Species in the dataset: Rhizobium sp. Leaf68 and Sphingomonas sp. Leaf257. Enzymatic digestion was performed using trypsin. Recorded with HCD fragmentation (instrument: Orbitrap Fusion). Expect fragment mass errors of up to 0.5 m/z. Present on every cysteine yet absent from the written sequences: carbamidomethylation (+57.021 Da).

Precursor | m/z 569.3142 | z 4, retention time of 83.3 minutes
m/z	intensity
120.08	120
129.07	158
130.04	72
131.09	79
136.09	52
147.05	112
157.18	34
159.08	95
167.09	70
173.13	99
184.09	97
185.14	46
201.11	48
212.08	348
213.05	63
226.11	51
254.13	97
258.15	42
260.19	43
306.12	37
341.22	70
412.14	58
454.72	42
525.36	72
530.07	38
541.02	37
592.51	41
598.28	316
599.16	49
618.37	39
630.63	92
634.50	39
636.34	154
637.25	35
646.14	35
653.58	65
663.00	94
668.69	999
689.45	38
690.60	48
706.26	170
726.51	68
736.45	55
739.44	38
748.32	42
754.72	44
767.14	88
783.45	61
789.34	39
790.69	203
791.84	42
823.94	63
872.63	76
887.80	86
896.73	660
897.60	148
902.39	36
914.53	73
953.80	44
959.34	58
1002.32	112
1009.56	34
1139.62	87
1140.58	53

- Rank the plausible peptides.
  ASIPNPDKALKPQMFASFAIK (99%)

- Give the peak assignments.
  120.08 → Imm-F
129.07 → y1-H2O
131.09 → a2
147.05 → y1
159.08 → b2
254.13 → b3-H2O
260.19 → y2
341.22 → a4
598.28 → y16+++
618.37 → y6-H2O
634.50 → y11++
636.34 → y6
637.25 → y6 isotope
668.69 → y18+++
706.26 → y19+++
726.51 → y13++
783.45 → y7
790.69 → y14++
896.73 → y16++
914.53 → y8
1002.32 → y18++
1139.62 → y10
1140.58 → y10 isotope

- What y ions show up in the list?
  y1, y2, y6, y7, y8, y10, y11, y13, y14, y16, y18 and y19.